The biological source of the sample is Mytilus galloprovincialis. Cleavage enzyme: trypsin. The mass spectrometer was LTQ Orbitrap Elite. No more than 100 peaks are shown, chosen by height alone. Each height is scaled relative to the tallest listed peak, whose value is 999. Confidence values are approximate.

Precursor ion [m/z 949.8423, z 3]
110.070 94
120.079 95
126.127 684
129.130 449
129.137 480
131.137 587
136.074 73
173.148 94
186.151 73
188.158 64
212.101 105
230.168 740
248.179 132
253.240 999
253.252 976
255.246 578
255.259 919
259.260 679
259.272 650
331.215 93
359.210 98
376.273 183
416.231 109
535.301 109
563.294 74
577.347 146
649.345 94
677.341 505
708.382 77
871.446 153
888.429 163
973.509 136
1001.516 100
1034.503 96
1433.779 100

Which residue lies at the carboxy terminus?
K, lysine.

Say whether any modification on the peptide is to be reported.
Yes, as follows: a TMT 6/10/11-plex tag on the N-terminus, a TMT 6/10/11-plex tag on K9 and a TMT 6/10/11-plex tag on K18.

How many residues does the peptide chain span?
Length: 18 residues.

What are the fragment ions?
230.168 -> tag ion | 126.127 -> reporter | 131.137 -> reporter | 677.341 -> b4 | 129.137 -> reporter | 129.130 -> reporter | 376.273 -> y1 | 888.429 -> b6 | 871.446 -> y5 | 577.347 -> y3 | 535.301 -> a3 | 416.231 -> b2 | 1001.516 -> b7 | 359.210 -> b1 | 1034.503 -> y6 | 120.079 -> immonium F | 649.345 -> a4 | 331.215 -> a1 | 708.382 -> y4 | 563.294 -> b3 | 136.074 -> immonium Y

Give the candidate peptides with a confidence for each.
(tmt)-EGFNPNIIK(tmt)DNLYYMNSK(tmt)
Est. probability: 0.99